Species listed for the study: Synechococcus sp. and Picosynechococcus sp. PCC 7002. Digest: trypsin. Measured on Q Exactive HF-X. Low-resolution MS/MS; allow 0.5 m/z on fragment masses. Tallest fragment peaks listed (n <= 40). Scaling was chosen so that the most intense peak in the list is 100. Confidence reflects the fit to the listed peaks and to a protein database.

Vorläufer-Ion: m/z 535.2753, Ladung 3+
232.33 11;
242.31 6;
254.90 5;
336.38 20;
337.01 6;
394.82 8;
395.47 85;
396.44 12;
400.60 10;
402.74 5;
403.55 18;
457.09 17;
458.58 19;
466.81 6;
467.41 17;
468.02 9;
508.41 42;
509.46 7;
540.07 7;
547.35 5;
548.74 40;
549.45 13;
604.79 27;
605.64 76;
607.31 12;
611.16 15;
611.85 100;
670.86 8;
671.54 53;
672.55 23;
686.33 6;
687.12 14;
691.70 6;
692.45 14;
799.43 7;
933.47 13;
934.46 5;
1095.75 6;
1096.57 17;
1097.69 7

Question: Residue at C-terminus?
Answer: Arginine, R.

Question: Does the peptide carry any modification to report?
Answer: No, there is none to report.

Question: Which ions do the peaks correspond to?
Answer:
| m/z | ion |
|---|---|
| 232.33 | y2 +GR |
| 395.47 | y3 +Y |
| 508.41 | y4 +L |
| 254.90 | y4++ |
| 671.54 | y5 +Y |
| 336.38 | y5++ |
| 799.43 | y6 +Q |
| 400.60 | y6++ |
| 457.09 | y7++ +L |
| 692.45 | b6 |
| 403.55 | b7++ +L |
| 933.47 | b8 +Q |
| 467.41 | b8++ |
| 1096.57 | b9 +Y |
| 548.74 | b9++ |
| 605.64 | b10++ +L |
| 687.12 | b11++ +Y |
| 458.58 | b8-H2O++ |
| 540.07 | b9-H2O++ |
| 396.44 | y3 isotope |
| 509.46 | y4 isotope |
| 934.46 | b8 isotope |
| 1097.69 | b9 isotope |

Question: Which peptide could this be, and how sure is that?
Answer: FLSNTELQYLYGR (99%)

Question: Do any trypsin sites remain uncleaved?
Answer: No.